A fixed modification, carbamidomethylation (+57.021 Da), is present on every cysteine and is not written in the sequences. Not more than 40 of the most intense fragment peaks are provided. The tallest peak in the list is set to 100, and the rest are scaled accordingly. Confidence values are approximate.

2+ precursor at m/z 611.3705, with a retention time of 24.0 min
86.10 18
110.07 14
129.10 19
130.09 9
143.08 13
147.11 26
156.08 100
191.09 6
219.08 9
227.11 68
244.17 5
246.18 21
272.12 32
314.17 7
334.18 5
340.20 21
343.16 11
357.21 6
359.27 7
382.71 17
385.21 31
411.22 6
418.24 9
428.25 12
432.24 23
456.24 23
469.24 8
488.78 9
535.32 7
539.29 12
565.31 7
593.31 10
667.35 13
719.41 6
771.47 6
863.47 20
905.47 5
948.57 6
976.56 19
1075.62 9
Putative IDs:
1. GRLPDQPVIVK (prob. 99%)
Modifications: none; Chemical formula: C55H96N16O15; Calculated monoisotopic mass: 1220.7241 Da; Precursor mass error: +1.9 ppm; Organism: Psylliodes chrysocephalus; Order not shown by the fragments: G1-D5
Fragment ions: 86.10 L/I immonium; 129.10 y1-H2O; 130.09 y1-NH3; 147.11 y1; 246.18 y2; 334.18 b6++; 359.27 y3; 382.71 b7++; 432.24 b8++; 488.78 b9++; 539.29 b5; 667.35 b6; 863.47 b8; 948.57 a9; 976.56 b9; 1075.62 b10

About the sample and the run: The sample originates from Psylliodes chrysocephalus. Experimental condition: material: whole body, adult females (pool of 4). Proteins were proteolysed with trypsin. Recorded with HCD fragmentation (instrument: Q Exactive).